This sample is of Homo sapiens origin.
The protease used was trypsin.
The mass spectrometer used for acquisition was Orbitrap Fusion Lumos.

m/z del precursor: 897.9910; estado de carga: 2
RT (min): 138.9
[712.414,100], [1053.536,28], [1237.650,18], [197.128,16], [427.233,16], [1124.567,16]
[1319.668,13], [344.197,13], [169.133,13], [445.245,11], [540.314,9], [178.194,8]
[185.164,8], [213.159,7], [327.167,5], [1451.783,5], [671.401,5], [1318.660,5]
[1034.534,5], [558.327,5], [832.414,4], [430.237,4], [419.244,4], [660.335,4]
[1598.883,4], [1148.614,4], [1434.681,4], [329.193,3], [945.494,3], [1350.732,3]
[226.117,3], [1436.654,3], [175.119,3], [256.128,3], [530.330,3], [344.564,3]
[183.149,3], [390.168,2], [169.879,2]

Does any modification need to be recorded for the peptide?
No modifications to list.

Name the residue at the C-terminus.
Arginine, written R.

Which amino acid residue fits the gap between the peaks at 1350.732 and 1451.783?
Gap 101.051: threonine (T), residue mass 101.048.

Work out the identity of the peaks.
y1 = 175.12 | y3 = 419.24 | y6 = 712.41 | y9 = 1053.54 | y10 = 1124.57 | y11 = 1237.65 | y12 = 1350.73 | y13 = 1451.78 | y14 = 1598.88 | b2 = 197.13 | b3 = 344.20 | b4 = 445.25 | b5 = 558.33 | b6 = 671.40 | b4-H2O = 427.23 | b5-H2O = 540.31 | a2 = 169.13 | a5 = 530.33

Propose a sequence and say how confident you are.
PVFTILAPEDPPVPFR
Assignment confidence: confident

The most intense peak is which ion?
The signal at m/z 712.414 corresponds to y6, namely the last 6 residues (PPVPFR), charge 1+.

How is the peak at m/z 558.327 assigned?
At m/z 558.327: b5, corresponding to the first 5 residues (PVFTI), charge 1+.

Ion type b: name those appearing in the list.
b2, b3, b4, b5 and b6.

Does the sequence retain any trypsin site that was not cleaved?
No missed cleavages.